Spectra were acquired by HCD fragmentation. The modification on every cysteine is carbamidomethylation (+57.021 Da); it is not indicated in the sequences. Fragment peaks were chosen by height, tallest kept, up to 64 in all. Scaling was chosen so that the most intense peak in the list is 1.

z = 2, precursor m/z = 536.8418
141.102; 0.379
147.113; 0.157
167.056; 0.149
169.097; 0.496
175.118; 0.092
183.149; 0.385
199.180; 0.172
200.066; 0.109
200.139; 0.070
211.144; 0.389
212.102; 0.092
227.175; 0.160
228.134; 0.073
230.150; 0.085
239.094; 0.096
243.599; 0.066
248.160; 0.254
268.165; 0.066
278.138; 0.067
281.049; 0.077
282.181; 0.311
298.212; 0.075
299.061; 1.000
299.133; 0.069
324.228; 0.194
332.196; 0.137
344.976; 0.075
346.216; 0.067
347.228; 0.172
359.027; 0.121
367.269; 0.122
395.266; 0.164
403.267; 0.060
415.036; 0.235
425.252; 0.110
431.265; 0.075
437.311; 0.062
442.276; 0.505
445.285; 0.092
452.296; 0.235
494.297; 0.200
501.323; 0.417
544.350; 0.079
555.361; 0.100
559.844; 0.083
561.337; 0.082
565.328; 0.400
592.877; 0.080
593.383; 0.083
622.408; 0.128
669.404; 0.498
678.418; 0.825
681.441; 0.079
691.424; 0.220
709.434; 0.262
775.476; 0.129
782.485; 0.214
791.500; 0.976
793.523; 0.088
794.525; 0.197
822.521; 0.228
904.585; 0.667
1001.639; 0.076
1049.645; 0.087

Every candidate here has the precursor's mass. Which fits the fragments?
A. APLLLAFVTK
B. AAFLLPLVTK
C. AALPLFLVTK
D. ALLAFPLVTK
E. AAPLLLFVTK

The answer is A.

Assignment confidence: 99%
Peak assignments: 141.102 (a(2)), 147.113 (y(1)), 169.097 (b(2)), 183.149 (int(PL-28)), 199.180 (int(LL-28)), 211.144 (int(PL)), 227.175 (int(LL)), 230.150 (y(2)-18), 248.160 (y(2)), 282.181 (b(3)), 298.212 (int(LLA)), 324.228 (int(PLL)), 332.196 (int(LAF)), 347.228 (y(3)), 367.269 (a(4)), 395.266 (b(4)), 431.265 (int(LAFV)), 437.311 (int(PLLL)), 494.297 (y(4)), 501.323 (y(9)^2), 565.328 (y(5)), 678.418 (y(6)), 791.500 (y(7)), 904.585 (y(8)), 1001.639 (y(9))